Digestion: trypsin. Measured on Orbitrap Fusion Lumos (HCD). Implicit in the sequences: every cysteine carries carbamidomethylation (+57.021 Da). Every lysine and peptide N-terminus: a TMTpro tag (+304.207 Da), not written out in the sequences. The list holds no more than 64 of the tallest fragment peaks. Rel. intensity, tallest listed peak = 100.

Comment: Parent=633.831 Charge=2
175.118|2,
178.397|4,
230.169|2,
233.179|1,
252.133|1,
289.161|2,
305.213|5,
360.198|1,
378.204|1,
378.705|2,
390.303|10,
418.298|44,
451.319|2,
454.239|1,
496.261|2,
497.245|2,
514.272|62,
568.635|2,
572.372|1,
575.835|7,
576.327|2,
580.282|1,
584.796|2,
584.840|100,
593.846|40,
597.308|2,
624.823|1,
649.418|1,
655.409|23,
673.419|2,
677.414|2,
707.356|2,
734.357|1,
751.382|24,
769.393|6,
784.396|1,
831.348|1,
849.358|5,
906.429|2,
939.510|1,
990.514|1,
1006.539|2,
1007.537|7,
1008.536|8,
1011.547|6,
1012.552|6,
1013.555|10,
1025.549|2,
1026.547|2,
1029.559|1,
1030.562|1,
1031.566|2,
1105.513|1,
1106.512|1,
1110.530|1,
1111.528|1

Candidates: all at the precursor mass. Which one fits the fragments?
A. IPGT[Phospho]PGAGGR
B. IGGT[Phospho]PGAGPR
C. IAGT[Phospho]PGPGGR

Option A: IPGT[Phospho]PGAGGR. Totals of matched b and y ions: 7 for A, 3 for B and 4 for C.

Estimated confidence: near certain, 99%
Matched peaks: 175.118 [y_1], 289.161 [y_3], 305.213 [intact tag], 360.198 [y_4], 390.303 [a_1], 418.298 [b_1], 497.245 [y_6-NH3], 514.272 [y_6], 572.372 [b_3], 584.840 [p-H3PO4++], 597.308 [y_7-H3PO4], 624.823 [p-H2O++], 655.409 [b_4-H3PO4], 751.382 [y_9-H3PO4], 831.348 [y_9-H2O], 849.358 [y_9]